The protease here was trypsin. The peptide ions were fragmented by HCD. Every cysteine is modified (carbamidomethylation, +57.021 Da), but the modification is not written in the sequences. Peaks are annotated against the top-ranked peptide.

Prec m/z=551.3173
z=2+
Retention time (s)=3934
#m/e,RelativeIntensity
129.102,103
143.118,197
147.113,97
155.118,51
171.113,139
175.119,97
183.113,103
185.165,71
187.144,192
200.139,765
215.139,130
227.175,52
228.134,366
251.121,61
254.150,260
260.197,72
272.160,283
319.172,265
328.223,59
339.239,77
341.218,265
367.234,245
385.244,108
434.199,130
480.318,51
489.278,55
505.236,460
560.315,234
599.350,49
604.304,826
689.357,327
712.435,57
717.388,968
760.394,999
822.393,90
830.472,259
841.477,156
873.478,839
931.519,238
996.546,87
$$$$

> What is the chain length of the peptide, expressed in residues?
11 residues.

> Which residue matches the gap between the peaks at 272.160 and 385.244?
Spacing 113.084 -> leucine or isoleucine (L/I), residue mass 113.084.

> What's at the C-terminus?
Arginine, written R.

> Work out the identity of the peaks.
a2 (143.12), b2 (171.11), y1 (175.12), internal IT-CO (187.14), internal IT (215.14), internal IL (227.18), b3-H2O (254.15), b3 (272.16), y3 (319.17), internal ITI (328.22), b4-H2O (367.23), b4 (385.24), y4 (434.20), b5-H2O (480.32), y5 (505.24), y6 (604.30), y7 (717.39), y8 (830.47), y9 (931.52)

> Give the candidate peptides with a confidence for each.
1. GITILVADSGR (confidence 0.99)
Probable second peptide in the scan: NLLAEANSLR, 2+, precursor 550.81. Ions: b2 (228.13), b3 (341.22), y4 (489.28), y5 (560.32), y6 (689.36), y7 (760.39), y8 (873.48)